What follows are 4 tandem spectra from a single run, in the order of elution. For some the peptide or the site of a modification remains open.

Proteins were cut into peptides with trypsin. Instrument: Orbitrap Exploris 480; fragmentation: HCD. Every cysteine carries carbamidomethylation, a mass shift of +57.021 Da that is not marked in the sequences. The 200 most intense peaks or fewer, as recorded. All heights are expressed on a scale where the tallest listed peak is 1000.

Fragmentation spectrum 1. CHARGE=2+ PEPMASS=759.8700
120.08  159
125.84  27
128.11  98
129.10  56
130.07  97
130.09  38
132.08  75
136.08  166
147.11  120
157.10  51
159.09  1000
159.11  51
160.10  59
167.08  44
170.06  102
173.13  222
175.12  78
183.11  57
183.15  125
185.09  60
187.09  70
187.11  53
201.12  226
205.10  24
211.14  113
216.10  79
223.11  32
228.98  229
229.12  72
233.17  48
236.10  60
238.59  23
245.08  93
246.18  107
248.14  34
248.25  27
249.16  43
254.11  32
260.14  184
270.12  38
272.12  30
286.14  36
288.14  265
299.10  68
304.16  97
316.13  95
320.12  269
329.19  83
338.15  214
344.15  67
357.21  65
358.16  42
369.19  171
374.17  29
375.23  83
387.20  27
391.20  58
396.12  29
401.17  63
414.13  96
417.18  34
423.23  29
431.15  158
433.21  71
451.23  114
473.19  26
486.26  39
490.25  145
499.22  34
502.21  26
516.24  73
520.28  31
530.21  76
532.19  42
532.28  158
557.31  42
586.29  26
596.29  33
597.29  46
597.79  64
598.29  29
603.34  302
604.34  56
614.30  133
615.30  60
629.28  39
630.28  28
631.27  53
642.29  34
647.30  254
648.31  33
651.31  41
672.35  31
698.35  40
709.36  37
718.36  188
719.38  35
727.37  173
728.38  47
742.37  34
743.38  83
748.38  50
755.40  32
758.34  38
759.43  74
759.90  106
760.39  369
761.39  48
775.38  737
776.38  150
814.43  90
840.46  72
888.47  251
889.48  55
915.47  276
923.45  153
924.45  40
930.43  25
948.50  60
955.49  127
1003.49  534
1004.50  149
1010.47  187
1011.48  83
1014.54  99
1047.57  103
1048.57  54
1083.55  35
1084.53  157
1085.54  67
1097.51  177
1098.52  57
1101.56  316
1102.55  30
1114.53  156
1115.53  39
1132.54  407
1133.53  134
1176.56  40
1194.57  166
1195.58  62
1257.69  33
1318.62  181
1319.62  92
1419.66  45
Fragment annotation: 147.11 -> y1 +K, 246.18 -> y2 +V, 375.23 -> y3 +E, 490.25 -> y4 +D, 603.34 -> y5 +L, 718.36 -> y6 +D, 775.38 -> y7 +G, 888.47 -> y8 +I, 1003.49 -> y9 +D, 1132.54 -> y10 +E, 1318.62 -> y11 +W, 1419.66 -> y12 +T, 201.12 -> b2 +VT, 387.20 -> b3 +W, 516.24 -> b4 +E, 631.27 -> b5 +D, 129.10 -> y1-H2O, 130.09 -> y1-NH3, 357.21 -> y3-H2O, 1114.53 -> y10-H2O, 651.31 -> y11-NH3 2+, 183.11 -> b2-H2O, 369.19 -> b3-H2O, 173.13 -> a2, 229.12 -> int. DI, 245.08 -> int. ED, 260.14 -> int. TW-CO, 270.12 -> int. TW-H2O, 286.14 -> int. DIG, 288.14 -> int. TW, 316.13 -> int. WE, 344.15 -> int. DLD, 358.16 -> int. EDI, 401.17 -> int. DIGD, 417.18 -> int. TWE, 431.15 -> int. WED, 473.19 -> int. DLDE, 159.09 -> W immonium, 160.10 -> W immonium 13C, 604.34 -> y5 13C, 776.38 -> y7 13C, 889.48 -> y8 13C, 1004.50 -> y9 13C, 1115.53 -> y10-H2O 13C, 1133.53 -> y10 13C, 1319.62 -> y11 13C
Likeliest peptide: VTWEDIGDLDEVK
Confidence: 0.99
Could also be: none close
Calculated mass: 1517.7250 Da
Likely co-fragmented peptide: EAHIYLLDEPSSYLDVEER (3+, m/z 760.03): 175.12 -> y1, 304.16 -> y2, 338.15 -> b3, 451.23 -> b4, 614.30 -> b5, 647.30 -> y5, 760.39 -> y6, 840.46 -> b7, 923.45 -> y7, 955.49 -> b8, 1010.47 -> y8, 1084.53 -> b9, 1097.51 -> y9, 1194.57 -> y10

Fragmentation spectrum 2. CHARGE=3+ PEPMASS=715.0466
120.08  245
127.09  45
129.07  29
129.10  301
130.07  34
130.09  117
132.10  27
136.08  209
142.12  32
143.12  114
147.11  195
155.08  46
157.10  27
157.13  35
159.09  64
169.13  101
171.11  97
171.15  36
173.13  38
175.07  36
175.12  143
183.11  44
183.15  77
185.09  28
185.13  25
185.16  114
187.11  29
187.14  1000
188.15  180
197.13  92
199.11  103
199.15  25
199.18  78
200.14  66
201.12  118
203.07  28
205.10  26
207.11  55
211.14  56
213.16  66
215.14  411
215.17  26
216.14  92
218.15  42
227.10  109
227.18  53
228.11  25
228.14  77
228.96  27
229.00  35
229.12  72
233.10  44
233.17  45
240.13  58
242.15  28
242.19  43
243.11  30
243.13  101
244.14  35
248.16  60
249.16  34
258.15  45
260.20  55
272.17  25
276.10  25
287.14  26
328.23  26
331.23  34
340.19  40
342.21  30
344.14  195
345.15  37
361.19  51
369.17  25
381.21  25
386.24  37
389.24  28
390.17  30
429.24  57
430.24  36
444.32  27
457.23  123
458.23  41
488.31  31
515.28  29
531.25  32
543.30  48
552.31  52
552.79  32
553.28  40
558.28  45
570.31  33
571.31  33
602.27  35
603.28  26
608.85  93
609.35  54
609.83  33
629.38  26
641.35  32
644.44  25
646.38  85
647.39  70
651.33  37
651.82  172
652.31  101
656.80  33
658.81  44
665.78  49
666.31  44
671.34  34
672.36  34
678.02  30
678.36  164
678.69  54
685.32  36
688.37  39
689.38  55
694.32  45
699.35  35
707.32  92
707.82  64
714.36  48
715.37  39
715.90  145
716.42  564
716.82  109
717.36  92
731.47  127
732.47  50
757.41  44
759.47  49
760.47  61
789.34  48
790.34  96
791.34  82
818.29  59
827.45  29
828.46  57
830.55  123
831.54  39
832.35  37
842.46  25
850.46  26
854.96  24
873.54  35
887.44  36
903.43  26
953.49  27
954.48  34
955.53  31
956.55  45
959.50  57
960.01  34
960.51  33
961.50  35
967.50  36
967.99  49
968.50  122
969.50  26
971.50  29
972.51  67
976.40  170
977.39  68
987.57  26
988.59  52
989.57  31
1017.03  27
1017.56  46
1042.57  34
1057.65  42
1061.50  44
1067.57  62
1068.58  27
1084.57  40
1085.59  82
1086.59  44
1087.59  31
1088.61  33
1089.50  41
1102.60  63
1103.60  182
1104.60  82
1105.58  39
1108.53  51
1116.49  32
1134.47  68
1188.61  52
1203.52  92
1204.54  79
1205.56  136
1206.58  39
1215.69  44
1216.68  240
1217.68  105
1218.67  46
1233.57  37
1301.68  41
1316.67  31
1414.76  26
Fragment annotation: no assignments
Likeliest peptide: no confident match

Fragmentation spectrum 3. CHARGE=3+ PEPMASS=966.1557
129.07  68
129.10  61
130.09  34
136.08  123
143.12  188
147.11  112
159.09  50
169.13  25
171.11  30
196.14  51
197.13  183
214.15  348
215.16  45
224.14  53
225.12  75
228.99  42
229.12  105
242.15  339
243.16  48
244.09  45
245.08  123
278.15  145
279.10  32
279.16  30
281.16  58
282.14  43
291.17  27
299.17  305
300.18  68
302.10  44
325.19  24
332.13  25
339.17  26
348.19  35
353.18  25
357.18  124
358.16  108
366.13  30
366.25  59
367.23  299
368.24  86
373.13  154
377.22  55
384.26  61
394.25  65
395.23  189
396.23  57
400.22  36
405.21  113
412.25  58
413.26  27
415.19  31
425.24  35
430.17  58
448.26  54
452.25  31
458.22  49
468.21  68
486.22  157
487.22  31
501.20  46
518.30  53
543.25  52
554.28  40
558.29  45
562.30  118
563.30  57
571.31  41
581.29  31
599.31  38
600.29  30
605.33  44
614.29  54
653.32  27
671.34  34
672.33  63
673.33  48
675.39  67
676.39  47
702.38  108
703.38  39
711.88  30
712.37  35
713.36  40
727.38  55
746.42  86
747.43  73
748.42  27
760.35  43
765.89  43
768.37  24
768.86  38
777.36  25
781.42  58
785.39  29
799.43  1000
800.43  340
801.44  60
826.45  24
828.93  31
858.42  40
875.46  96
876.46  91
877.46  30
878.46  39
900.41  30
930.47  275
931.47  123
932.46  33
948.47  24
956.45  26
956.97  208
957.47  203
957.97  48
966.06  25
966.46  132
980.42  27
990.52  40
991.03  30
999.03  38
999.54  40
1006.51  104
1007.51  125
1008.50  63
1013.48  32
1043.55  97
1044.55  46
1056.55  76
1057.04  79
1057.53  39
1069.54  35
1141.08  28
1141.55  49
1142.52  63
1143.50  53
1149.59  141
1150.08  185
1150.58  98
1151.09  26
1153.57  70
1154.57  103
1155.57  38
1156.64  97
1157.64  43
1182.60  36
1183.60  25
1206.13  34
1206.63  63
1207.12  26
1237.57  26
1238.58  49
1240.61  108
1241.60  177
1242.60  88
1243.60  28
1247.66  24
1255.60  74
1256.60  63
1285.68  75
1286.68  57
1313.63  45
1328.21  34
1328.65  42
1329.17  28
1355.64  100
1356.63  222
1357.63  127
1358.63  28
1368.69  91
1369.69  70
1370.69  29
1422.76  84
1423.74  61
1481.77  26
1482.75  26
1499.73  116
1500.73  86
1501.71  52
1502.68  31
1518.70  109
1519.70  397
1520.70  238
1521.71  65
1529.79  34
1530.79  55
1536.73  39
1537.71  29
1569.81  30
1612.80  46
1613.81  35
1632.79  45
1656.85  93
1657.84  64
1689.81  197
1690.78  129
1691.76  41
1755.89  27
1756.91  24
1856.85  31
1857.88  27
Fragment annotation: no assignments
Likeliest peptide: no confident match

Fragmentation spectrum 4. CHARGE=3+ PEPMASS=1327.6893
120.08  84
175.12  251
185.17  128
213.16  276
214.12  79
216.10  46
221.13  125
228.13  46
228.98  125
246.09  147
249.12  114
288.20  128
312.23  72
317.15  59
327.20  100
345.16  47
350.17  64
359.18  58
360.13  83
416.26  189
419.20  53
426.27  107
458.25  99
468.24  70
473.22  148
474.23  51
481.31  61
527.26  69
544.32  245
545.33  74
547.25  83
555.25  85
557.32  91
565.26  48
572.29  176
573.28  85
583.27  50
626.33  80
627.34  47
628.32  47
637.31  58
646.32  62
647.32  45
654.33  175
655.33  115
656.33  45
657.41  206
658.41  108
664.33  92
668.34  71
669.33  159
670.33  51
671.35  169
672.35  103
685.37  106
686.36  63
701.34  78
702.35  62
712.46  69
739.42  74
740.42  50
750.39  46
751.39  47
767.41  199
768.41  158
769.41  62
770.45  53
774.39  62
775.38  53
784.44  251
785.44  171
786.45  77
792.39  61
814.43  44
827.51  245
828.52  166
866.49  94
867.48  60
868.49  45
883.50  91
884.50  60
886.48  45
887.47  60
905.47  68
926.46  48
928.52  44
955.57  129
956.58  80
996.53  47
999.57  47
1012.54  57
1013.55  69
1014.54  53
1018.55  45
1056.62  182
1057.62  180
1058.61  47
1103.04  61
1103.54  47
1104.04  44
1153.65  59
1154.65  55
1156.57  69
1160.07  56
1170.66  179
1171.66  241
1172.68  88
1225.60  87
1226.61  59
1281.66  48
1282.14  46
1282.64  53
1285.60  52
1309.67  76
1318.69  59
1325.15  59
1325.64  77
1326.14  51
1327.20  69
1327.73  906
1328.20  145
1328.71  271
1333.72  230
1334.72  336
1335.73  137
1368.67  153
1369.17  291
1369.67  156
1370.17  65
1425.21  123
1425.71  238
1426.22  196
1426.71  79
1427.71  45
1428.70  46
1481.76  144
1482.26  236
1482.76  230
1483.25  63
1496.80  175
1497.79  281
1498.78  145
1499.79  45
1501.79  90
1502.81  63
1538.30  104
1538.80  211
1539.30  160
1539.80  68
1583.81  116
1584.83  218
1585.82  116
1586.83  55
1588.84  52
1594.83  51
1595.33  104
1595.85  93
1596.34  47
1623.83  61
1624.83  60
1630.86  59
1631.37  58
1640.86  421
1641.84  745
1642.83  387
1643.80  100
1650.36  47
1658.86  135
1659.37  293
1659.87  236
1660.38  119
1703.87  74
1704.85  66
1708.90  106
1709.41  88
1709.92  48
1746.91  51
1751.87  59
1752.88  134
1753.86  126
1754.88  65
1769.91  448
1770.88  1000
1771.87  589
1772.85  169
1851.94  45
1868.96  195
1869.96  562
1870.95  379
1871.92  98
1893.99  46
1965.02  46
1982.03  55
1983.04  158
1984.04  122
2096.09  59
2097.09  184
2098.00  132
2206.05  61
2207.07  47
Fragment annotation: no assignments
Likeliest peptide: no peptide assigned